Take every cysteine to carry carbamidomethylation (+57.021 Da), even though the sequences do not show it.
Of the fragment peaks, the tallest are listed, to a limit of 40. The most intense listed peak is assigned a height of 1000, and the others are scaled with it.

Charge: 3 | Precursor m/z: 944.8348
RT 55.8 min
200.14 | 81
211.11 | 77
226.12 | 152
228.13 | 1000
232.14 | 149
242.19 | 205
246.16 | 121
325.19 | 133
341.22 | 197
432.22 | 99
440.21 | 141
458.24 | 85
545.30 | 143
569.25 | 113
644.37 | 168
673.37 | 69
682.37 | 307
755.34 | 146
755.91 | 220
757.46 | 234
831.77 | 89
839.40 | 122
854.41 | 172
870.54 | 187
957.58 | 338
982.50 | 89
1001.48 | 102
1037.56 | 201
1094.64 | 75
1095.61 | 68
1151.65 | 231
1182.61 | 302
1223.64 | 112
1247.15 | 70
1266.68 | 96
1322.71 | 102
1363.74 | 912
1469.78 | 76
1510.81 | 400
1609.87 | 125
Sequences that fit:
1. INIKPQVDEWVFPDGHSIIVLAEGR (90%)
Modifications: none
Chemical formula: C130H202N34O37
Calculated mass: 2831.4970 Da
Share of listed intensity explained: 88%
Bonds covered: 17 of 24
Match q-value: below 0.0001
Protein: Adenosylhomocysteinase (ahcY, Q0RAY6)
Location: 354-378
Organism: Frankia alni
Peak assignments:
200.14: a2
211.11: b2-17
226.12: internal PQ
228.13: b2
232.14: y2
242.19: internal IK
325.19: internal PQV
341.22: b3
432.22: y4
440.21: internal PQVD
545.30: y5
569.25: internal PQVDE
644.37: y6
673.37: y13-18^2
682.37: y13^2
755.34: internal PQVDEW
755.91: y14^2
757.46: y7
870.54: y8
957.58: y9
1037.56: b9
1094.64: y10
1151.65: y11
1182.61: y21^2
1223.64: b10
1266.68: y12
1322.71: b11
1363.74: y13
1469.78: b12
1510.81: y14
1609.87: y15

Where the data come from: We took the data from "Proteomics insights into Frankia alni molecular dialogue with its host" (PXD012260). This one is from Frankia alni ACN14a. The sample: strain: ACN14a. Proteins were cut into peptides with trypsin. The measurements were made on Q Exactive.